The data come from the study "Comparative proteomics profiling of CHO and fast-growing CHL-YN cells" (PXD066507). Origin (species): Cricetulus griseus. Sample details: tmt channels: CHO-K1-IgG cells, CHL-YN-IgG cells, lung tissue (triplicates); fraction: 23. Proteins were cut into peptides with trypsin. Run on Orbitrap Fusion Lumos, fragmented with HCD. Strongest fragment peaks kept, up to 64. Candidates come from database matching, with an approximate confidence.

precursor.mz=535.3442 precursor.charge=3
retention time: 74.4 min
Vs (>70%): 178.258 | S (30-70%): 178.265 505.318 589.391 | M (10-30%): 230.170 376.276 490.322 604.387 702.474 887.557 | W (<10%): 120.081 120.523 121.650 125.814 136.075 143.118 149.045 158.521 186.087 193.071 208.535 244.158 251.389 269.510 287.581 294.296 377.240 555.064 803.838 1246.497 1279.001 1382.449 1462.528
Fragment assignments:
y1 376.276
y2 505.318
y3 604.387
b1 377.240
b2 490.322
b3 589.391
b4 702.474
b6 887.557
y2-H2O 2+ 244.158
immonium F 120.081
intact tag 230.170
Call: [TMT6plex]-FIVLQGLVEK[TMT6plex]
Reliability: very strong, 99%
Mods: a TMT 6/10/11-plex tag on the N-terminus and a TMT 6/10/11-plex tag on K10; Elemental formula: C71[13C]8H132N14[15N]2O18; Calculated monoisotopic mass: 1603.0115 Da; Error: -0.4 ppm; Explained intensity: 44%; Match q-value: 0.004; Neutral mass: 1603.011 Da; Order not fixed by the main ion series: Q5-G6